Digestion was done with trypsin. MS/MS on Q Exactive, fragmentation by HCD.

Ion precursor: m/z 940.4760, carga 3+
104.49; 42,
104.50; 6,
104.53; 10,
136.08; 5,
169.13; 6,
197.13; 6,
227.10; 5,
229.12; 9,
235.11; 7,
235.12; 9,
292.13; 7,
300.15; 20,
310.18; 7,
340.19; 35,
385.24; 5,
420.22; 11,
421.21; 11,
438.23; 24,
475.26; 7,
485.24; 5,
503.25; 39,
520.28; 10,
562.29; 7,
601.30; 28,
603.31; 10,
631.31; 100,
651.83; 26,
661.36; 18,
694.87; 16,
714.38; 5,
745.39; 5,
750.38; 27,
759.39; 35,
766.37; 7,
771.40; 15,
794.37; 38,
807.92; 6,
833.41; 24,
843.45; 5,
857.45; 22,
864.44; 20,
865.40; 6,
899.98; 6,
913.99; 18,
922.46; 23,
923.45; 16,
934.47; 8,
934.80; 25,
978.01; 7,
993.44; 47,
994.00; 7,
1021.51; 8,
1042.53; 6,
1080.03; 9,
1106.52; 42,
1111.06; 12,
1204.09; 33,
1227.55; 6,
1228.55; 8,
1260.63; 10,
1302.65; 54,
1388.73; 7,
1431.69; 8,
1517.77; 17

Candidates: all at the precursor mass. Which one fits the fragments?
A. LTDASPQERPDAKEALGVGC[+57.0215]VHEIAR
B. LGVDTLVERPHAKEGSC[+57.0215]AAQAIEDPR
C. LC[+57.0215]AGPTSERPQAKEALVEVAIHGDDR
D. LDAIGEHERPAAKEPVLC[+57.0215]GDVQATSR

Answer: D
The b and y ions that match come to 0 for A, 2 for B, 0 for C and 26 for D.

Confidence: high, 99%
Fragment assignments: y12 = 1302.65, y9 = 993.44, y10 = 1106.52, b14 2+ = 759.39, y22 2+ = 1204.09, b14-H2O 2+ = 750.38, y12 2+ = 651.83, parent-NH3 3+ = 934.80, y8 = 833.41, b16 2+ = 857.45, y24 3+ = 864.44, b3 = 300.15, b17 2+ = 913.99, y6 = 661.36, b14 = 1517.77, b13 2+ = 694.87, y20 2+ = 1111.06, b12 = 1260.63, b2 = 229.12, b20 2+ = 1080.03, b9 = 1021.51, parent-H2O 3+ = 934.47, y13 = 1431.69, y18 2+ = 978.01, b13 = 1388.73, y5 = 562.29, b18 2+ = 994.00, b8 = 865.40, int(PV-CO) = 169.13, int(PV) = 197.13, y19 2+ = 1042.53, b15 2+ = 807.92, int(EP) = 227.10